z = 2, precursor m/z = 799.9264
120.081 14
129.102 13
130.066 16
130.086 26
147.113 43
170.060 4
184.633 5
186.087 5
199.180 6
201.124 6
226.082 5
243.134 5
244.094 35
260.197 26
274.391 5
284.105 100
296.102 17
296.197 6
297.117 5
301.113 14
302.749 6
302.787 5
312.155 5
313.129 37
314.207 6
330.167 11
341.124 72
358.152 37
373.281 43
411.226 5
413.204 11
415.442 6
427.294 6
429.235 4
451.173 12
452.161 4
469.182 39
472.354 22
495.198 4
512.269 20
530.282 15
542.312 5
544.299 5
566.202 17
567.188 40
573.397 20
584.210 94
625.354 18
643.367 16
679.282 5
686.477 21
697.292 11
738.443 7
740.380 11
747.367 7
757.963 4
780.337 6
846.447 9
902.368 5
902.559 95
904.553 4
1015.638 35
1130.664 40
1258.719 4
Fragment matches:
- y1+, 147.11
- y2+, 260.20
- y3+, 373.28
- y4+, 472.35
- y5+, 573.40
- y6+, 686.48
- y8+, 902.56
- y9+, 1015.64
- y10+, 1130.66
- y11+, 1258.72
- b2+, 284.11
- b3+, 341.12
- b4+, 469.18
- b5+, 584.21
- b6+, 697.29
- y1-H2O+, 129.10
- y1-NH3+, 130.09
- b4-H2O+, 451.17
- b4-NH3+, 452.16
- b5-H2O+, 566.20
- b5-NH3+, 567.19
- b6-H2O+, 679.28
- b7-H2O+, 780.34
- a3+, 313.13
- GQ internal, 186.09
- TV internal, 201.12
- QD internal, 244.09
- LTV-H2O internal, 296.20
- GQD internal, 301.11
- DLT-H2O internal, 312.16
- LTV internal, 314.21
- DLT internal, 330.17
- LTVL internal, 427.29
- DLTV internal, 429.24
Leading candidate: WN[-17.0265]GQDLTDLTVLIK, probability 65%; something unlisted, probability 35%

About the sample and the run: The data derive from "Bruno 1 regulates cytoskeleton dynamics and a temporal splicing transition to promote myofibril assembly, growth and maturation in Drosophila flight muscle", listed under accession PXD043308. organism=Drosophila melanogaster. Sample details: material: flight muscle. Digestion was done with trypsin. MS instrument: Q Exactive HF | fragmentation: HCD.